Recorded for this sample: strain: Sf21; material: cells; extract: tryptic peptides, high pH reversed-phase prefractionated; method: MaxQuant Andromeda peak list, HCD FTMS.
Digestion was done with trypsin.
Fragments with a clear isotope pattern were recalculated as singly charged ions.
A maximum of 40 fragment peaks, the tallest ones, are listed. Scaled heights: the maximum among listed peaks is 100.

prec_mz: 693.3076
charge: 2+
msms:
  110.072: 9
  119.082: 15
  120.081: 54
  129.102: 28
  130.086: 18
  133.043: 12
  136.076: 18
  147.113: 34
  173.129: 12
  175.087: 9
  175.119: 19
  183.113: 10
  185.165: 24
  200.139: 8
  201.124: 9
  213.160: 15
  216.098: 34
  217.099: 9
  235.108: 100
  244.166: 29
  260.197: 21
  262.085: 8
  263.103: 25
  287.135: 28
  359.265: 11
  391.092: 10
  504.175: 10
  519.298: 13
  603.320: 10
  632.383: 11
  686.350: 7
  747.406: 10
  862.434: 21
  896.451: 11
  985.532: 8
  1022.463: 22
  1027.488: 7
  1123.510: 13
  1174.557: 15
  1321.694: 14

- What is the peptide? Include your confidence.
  {"DFTC[+57.0215]DDLC[+57.0215]VLK": "99%"}

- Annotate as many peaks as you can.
  147.113	y1
260.197	y2
359.265	y3
519.298	y4
632.383	y5
747.406	y6
862.434	y7
1022.463	y8
1123.510	y9
263.103	b2
129.102	y1-18
130.086	y1-17
235.108	a2
185.165	internal VL-28
213.160	internal VL
262.085	internal TC[+57.0215]
391.092	internal C[+57.0215]DD
504.175	internal C[+57.0215]DDL
120.081	imm(F)
133.043	imm(C(cam))

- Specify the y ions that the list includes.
  y1, y2, y3, y4, y5, y6, y7, y8 and y9.

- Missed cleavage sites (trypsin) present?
  Missed cleavages: none.

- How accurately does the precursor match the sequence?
  The error is +0.3 ppm relative to the theoretical m/z of 693.3074.

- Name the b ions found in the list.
  b2.